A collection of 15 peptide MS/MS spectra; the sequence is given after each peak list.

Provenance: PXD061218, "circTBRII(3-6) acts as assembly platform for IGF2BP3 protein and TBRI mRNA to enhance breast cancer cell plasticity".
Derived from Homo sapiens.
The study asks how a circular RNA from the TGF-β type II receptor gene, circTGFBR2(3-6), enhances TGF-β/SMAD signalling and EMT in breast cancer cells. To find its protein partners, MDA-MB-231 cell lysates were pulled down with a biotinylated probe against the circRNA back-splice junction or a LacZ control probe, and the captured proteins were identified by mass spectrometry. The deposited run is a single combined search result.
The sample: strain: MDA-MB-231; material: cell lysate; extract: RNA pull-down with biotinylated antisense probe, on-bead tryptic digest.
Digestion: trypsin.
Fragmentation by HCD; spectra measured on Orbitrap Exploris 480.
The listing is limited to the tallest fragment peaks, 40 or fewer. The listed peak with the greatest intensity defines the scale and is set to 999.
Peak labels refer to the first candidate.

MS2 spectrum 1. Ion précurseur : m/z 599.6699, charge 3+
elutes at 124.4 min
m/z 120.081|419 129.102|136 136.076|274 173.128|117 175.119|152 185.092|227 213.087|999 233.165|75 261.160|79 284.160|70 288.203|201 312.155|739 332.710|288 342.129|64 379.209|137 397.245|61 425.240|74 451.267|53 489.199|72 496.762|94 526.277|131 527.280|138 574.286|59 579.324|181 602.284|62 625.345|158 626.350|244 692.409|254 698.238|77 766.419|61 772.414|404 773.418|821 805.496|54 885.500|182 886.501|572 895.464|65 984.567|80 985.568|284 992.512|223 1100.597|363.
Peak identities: {"y(6)": 766.42, "y(7)": 895.46, "y(8)": 992.51, "y(8)^2": 496.76, "b(4)": 451.27, "b(5)": 579.32, "b(6)": 692.41, "b(7)": 805.50, "y(1)-18": 129.10, "a(2)": 173.13, "Imm-F": 120.08}
Proposed sequence: SLLHQLLPEDFLMLK
Posterior probability: 0.90
PTMs: none | Formula: C84H137N19O22S | From protein: NFX1-type zinc finger-containing protein 1 (ZNFX1, Q9P2E3) | Position in protein: 1672-1686 | Species: Homo sapiens

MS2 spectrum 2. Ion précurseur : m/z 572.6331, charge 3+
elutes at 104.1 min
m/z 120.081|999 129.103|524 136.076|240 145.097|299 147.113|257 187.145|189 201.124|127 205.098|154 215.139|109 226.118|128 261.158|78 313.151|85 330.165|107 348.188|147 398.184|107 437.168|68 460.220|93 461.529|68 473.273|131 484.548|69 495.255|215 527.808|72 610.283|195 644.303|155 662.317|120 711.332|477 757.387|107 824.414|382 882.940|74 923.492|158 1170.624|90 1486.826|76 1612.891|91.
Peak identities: {"y(1)": 147.11, "y(2)": 261.16, "y(3)": 348.19, "y(4)": 495.26, "y(5)": 610.28, "y(6)": 711.33, "y(7)": 824.41, "y(8)": 923.49, "y(1)-18": 129.10, "b(5)-18": 460.22, "b(7)-18": 662.32, "a(2)": 145.10, "internal TL-28": 187.15, "internal FG": 205.10, "internal TL": 215.14, "internal LTD": 330.17, "Imm-F": 120.08}
Proposed sequence: TAFGTTTLVLTDFSNK
Posterior probability: 0.99
PTMs: none | Formula: C77H122N18O26 | From protein: Endonuclease 8-like 3 (NEIL3, Q8TAT5) | Position in protein: 383-398 | Species: Homo sapiens

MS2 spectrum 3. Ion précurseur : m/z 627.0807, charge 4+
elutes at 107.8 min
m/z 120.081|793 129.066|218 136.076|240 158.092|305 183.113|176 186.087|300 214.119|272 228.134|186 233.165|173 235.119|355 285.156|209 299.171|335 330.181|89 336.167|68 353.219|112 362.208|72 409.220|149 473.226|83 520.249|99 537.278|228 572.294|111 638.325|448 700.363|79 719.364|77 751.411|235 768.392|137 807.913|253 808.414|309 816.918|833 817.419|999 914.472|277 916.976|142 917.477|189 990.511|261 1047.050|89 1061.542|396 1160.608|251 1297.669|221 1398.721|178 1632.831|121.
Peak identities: {"y(3)": 409.22, "y(4)": 537.28, "y(5)": 638.33, "y(6)": 751.41, "y(7)": 914.47, "y(8)": 1061.54, "y(9)": 1160.61, "y(10)": 1297.67, "y(11)": 1398.72, "y(12)^2": 768.39, "y(13)": 1632.83, "y(13)^2": 816.92, "y(15)^2": 916.98, "y(16)^2": 990.51, "y(17)^2": 1047.05, "b(2)": 129.07, "b(3)": 228.13, "y(1)-17": 158.09, "y(4)-17": 520.25, "y(9)-17^2": 572.29, "y(13)-18^2": 807.91, "internal NA": 186.09, "internal VN": 214.12, "internal PH": 235.12, "internal AVN": 285.16, "internal NAL": 299.17, "internal PHT": 336.17, "internal LFT": 362.21, "internal PHTH": 473.23, "internal PHTHVF": 719.36, "Imm-F": 120.08, "Imm-Y": 136.08, "y(13)-18^2+i": 808.41, "y(13)^2+i": 817.42, "y(15)^2+i": 917.48}
Proposed sequence: GAVNALFTVPHTHVFYLTQSFR
Posterior probability: 0.99
PTMs: none | Formula: C118H173N31O30 | From protein: F-box DNA helicase 1 (FBH1, Q8NFZ0) | Position in protein: 682-703 | Species: Homo sapiens

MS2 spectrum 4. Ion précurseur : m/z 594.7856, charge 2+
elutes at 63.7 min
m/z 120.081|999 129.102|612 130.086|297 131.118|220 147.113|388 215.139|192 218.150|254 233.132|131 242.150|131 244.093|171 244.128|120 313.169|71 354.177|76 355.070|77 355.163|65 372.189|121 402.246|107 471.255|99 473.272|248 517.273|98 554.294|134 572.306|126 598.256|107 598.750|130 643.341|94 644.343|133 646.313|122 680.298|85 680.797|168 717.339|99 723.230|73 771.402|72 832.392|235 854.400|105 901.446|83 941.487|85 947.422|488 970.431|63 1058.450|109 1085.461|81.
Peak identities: {"y(3)": 402.25, "y(4)": 517.27, "y(5)": 646.31, "y(6)": 832.39, "y(7)": 947.42, "b(2)": 242.15, "y(8)-17": 1058.45}
Proposed sequence: LQDWEDQVR
Posterior probability: 0.99
PTMs: none | Formula: C51H77N15O18 | From protein: ATP-dependent DNA helicase Q4 (RECQL4, O94761) | Position in protein: 1132-1140 | Species: Homo sapiens

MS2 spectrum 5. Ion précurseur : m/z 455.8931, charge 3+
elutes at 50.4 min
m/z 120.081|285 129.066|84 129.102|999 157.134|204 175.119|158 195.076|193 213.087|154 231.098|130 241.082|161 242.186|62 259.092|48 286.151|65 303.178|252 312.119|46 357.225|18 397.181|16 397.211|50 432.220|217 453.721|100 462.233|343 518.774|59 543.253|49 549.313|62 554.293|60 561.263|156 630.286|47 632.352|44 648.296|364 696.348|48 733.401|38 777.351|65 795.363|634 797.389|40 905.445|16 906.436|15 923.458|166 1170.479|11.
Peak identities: {"y(1)": 175.12, "y(2)": 303.18, "y(3)": 432.22, "y(4)": 561.26, "y(5)": 648.30, "y(6)": 795.36, "y(7)": 923.46, "y(7)^2": 462.23, "y(8)^2": 518.77, "y(9)^2": 554.29, "b(2)": 259.09, "y(2)-17": 286.15, "y(4)-18": 543.25, "y(5)-18": 630.29, "y(6)-18": 777.35, "y(7)-18": 905.45, "y(7)-17": 906.44, "y(7)-17^2": 453.72, "b(2)-18": 241.08, "b(3)-18": 312.12, "a(2)": 231.10, "internal IK": 242.19, "Imm-F": 120.08}
Proposed sequence: EEAIKFSEEQR
Posterior probability: 0.99
PTMs: none | Formula: C58H92N16O22 | From protein: X-ray repair cross-complementing protein 5 (XRCC5, P13010) | Position in protein: 644-654 | Species: Homo sapiens

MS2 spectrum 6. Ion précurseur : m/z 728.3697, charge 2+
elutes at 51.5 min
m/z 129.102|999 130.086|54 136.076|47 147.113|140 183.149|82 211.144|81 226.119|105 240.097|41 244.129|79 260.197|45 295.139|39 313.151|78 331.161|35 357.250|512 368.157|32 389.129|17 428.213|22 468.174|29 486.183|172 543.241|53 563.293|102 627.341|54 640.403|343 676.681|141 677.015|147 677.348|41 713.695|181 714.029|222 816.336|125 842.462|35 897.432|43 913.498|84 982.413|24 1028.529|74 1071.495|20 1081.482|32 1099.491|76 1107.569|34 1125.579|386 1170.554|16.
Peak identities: {"y(1)": 147.11, "y(9)": 1125.58, "y(9)^2": 563.29, "b(2)": 244.13, "b(3)": 331.16, "y(1)-18": 129.10, "y(1)-17": 130.09, "y(9)-18": 1107.57, "b(2)-18": 226.12, "b(3)-18": 313.15}
Proposed sequence: KDSKNLGDQWHK
Posterior probability: 0.90
PTMs: none | Formula: C63H98N20O20 | From protein: Ribose-5-phosphate isomerase (RPIA, P49247) | Position in protein: 200-211 | Species: Homo sapiens

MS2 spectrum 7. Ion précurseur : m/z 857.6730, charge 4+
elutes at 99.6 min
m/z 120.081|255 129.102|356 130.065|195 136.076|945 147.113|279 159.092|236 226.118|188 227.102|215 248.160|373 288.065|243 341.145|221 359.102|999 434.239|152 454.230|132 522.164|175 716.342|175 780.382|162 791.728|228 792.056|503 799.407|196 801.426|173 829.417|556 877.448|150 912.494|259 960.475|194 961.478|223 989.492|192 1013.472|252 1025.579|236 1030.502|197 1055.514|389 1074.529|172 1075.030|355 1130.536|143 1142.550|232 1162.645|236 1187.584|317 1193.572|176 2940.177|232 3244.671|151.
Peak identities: {"y(7)": 799.41, "y(8)": 912.49, "y(9)": 1025.58, "y(10)": 1162.65, "y(19)^2": 1074.53, "y(21)^3": 791.73, "b(7)": 716.34, "b(8)": 829.42, "b(10)": 1055.51, "a(8)": 801.43, "Imm-F": 120.08, "Imm-W": 159.09, "y(21)^3+i": 792.06, "y(19)^2+i": 1075.03}
Proposed sequence: KEGTGWGLPEPQGNDDNDQKVHLIFFGSSVR
Posterior probability: 0.90
PTMs: none | Formula: C151H227N43O49 | From protein: CST complex subunit CTC1 (CTC1, Q2NKJ3) | Position in protein: 776-806 | Species: Homo sapiens

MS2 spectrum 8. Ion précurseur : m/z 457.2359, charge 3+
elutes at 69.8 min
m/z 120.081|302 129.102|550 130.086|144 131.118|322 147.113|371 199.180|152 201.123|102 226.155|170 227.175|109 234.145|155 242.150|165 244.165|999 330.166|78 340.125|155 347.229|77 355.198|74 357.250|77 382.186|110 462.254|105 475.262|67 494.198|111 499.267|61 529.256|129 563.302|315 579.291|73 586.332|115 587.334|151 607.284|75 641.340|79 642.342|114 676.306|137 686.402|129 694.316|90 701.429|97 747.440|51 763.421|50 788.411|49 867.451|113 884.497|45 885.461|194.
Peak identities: {"y(1)": 147.11, "y(2)": 234.15, "y(3)": 347.23, "y(4)": 462.25, "y(5)": 563.30, "y(7)": 763.42, "b(3)": 340.13, "b(5)": 494.20, "b(6)": 607.28, "b(7)": 694.32, "y(1)-18": 129.10, "y(1)-17": 130.09, "b(7)-18": 676.31, "a(6)": 579.29, "internal ITD": 330.17, "internal PGIS": 355.20}
Proposed sequence: SDHPGISITDLSK
Posterior probability: 0.99
PTMs: none | Formula: C58H96N16O22 | From protein: FACT complex subunit SSRP1 (SSRP1, Q08945) | Position in protein: 567-579 | Species: Homo sapiens

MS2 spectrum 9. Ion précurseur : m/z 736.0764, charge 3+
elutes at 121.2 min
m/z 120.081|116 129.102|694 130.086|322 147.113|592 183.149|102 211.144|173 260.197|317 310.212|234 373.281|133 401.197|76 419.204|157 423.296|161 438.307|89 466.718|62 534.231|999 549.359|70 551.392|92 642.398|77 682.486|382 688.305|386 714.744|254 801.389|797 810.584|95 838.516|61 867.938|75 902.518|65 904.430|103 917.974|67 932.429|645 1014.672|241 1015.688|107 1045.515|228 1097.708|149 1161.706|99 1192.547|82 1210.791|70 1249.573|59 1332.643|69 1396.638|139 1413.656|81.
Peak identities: {"y(1)": 147.11, "y(2)": 260.20, "y(3)": 373.28, "y(6)": 682.49, "y(7)": 810.58, "y(9)": 1014.67, "y(10)": 1161.71, "b(3)": 419.20, "b(4)": 534.23, "b(6)": 688.31, "b(7)": 801.39, "b(7)^2": 401.20, "b(8)": 932.43, "b(8)^2": 466.72, "b(9)": 1045.52, "b(10)": 1192.55, "b(11)": 1249.57, "b(12)": 1396.64, "b(15)^2": 867.94, "y(1)-18": 129.10, "y(1)-17": 130.09, "y(10)-64": 1097.71, "y(11)-64": 1210.79, "b(12)-64": 1332.64, "a(8)": 904.43, "precursor-64^3": 714.74, "internal PL-28": 183.15, "internal PL": 211.14, "internal PLV": 310.21, "internal PLVL": 423.30, "internal KPLV": 438.31, "Imm-F": 120.08}
Proposed sequence: RFDDPGLMLM[Oxidation]GFKPLVLLK
Posterior probability: 0.99
PTMs: oxidation on M10 | Formula: C103H168N24O25S2 | From protein: X-ray repair cross-complementing protein 6 (XRCC6, P12956) | Position in protein: 339-357 | Species: Homo sapiens

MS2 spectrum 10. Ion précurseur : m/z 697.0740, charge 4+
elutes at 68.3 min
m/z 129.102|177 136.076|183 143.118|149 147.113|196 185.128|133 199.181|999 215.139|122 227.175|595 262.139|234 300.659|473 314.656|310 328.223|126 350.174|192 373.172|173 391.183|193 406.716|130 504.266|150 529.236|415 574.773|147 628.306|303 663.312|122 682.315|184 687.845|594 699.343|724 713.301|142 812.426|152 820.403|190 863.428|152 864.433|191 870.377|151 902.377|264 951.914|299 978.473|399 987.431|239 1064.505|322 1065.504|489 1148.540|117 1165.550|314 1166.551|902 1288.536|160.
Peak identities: {"y(1)": 147.11, "y(2)": 262.14, "y(3)": 391.18, "y(4)": 504.27, "y(11)": 1288.54, "y(12)^2": 713.30, "y(15)^2": 902.38, "y(16)^2": 951.91, "y(17)^2": 987.43, "b(5)": 529.24, "b(6)": 628.31, "b(6)^2": 314.66, "b(7)": 699.34, "b(7)^2": 350.17, "b(8)": 812.43, "b(8)^2": 406.72, "y(1)-18": 129.10, "y(3)-18": 373.17, "y(15)-64^2": 870.38, "b(7)-17": 682.32, "internal AI": 185.13, "Imm-Y": 136.08}
Proposed sequence: DGKNNVAIAVTYNHDGSYSM[Oxidation]QIEDK
Posterior probability: 0.99
PTMs: oxidation on M20 | Formula: C117H181N33O44S | From protein: Methylcrotonoyl-CoA carboxylase subunit alpha, mitochondrial (MCCC1, Q96RQ3) | Position in protein: 557-581 | Species: Homo sapiens

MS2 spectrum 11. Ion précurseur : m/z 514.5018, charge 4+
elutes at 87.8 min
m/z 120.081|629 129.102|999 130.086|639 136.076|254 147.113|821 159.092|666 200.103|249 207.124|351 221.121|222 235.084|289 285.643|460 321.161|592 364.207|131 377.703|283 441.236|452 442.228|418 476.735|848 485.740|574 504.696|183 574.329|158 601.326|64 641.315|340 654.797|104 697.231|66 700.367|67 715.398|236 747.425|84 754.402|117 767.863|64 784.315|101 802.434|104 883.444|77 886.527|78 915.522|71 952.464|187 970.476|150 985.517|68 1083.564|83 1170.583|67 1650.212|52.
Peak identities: {"y(1)": 147.11, "b(8)": 754.40, "b(8)^2": 377.70, "b(9)": 883.44, "b(9)^2": 442.23, "b(10)": 970.48, "b(10)^2": 485.74, "b(11)": 1083.56, "y(1)-17": 130.09, "b(10)-18": 952.46, "b(10)-18^2": 476.74, "a(2)": 129.10, "Imm-F": 120.08}
Proposed sequence: VGKGSLDPESIFEMMETGK
Posterior probability: 0.90
PTMs: none | Formula: C88H143N21O31S2 | From protein: Exosome complex component RRP42 (EXOSC7, Q15024) | Position in protein: 242-260 | Species: Homo sapiens

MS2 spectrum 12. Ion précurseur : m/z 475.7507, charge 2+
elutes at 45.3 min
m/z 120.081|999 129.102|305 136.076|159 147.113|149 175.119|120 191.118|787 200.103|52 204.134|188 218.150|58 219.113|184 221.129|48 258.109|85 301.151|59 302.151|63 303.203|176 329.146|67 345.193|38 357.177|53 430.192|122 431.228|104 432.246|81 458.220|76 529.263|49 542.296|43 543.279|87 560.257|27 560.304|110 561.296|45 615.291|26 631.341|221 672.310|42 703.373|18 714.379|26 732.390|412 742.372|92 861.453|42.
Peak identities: {"y(1)": 147.11, "y(2)": 204.13, "y(3)": 303.20, "y(4)": 432.25, "y(5)": 560.30, "y(6)": 631.34, "y(7)": 732.39, "b(2)": 219.11, "y(1)-18": 129.10, "y(5)-18": 542.30, "y(5)-17": 543.28, "y(7)-18": 714.38, "y(8)-18": 861.45, "y(8)-18^2": 431.23, "b(3)-18": 302.15, "a(2)": 191.12, "internal AQ": 200.10, "internal QE": 258.11, "internal TAQ": 301.15, "internal AQE": 329.15, "internal QEV": 357.18, "internal TAQE": 430.19, "Imm-F": 120.08}
Proposed sequence: AFTAQEVGK
Posterior probability: 0.99
PTMs: none | Formula: C42H67N11O14 | From protein: U6 snRNA (guanine-N(2))-methyltransferase THUMPD2 (THUMPD2, Q9BTF0) | Position in protein: 220-228 | Species: Homo sapiens

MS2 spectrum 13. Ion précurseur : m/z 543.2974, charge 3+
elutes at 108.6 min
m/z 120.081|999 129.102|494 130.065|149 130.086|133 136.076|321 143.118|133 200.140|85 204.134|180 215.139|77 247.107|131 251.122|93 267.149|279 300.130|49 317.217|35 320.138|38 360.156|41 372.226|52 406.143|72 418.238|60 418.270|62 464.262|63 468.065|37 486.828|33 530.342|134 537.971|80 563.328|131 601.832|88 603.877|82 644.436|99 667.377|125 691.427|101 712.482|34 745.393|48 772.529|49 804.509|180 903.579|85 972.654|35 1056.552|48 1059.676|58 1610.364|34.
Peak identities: {"y(4)": 464.26, "y(5)": 563.33, "y(6)": 691.43, "y(7)": 804.51, "y(8)": 903.58, "y(12)^2": 667.38, "a(2)": 267.15, "internal GNQ": 300.13, "Imm-F": 120.08}
Proposed sequence: FFMGNQVLKVFAAR
Posterior probability: 0.90
PTMs: none | Formula: C77H118N20O17S | From protein: X-ray repair cross-complementing protein 5 (XRCC5, P13010) | Position in protein: 355-368 | Species: Homo sapiens

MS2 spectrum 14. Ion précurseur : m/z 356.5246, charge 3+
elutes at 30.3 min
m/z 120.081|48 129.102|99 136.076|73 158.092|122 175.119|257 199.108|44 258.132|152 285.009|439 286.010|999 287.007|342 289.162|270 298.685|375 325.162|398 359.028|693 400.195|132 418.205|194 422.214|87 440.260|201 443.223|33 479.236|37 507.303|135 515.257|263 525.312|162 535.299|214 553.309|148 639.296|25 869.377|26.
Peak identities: {"y(1)": 175.12, "y(3)": 289.16, "y(4)": 418.21, "y(5)": 515.26, "y(5)^2": 258.13, "b(5)": 553.31, "y(1)-17": 158.09, "y(4)-18": 400.20, "b(3)-18": 325.16, "b(4)-18": 422.21, "b(5)-18": 535.30, "a(5)": 525.31}
Proposed sequence: EGRPLPEGGR
Posterior probability: 0.90
PTMs: none | Formula: C44H74N16O15 | From protein: Transcription factor SOX-9 (SOX9, P48436) | Position in protein: 255-264 | Species: Homo sapiens

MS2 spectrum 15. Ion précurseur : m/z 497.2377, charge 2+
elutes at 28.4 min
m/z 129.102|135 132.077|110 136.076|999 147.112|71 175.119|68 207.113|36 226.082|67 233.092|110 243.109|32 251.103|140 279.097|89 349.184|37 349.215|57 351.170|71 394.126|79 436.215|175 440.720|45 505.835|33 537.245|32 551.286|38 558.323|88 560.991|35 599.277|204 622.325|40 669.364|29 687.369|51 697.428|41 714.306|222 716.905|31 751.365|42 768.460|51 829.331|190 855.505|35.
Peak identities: {"y(1)": 147.11, "y(3)": 351.17, "y(5)": 551.29, "y(6)": 622.33, "y(7)": 751.37, "b(2)": 243.11, "y(1)-18": 129.10, "y(6)-64": 558.32, "y(7)-64": 687.37, "b(2)-17": 226.08}
Proposed sequence: NQEASLGM[Oxidation]K
Posterior probability: 0.90
PTMs: oxidation on M8 | Formula: C39H68N12O16S | From protein: SPATS2-like protein (SPATS2L, Q9NUQ6) | Position in protein: 489-497 | Species: Homo sapiens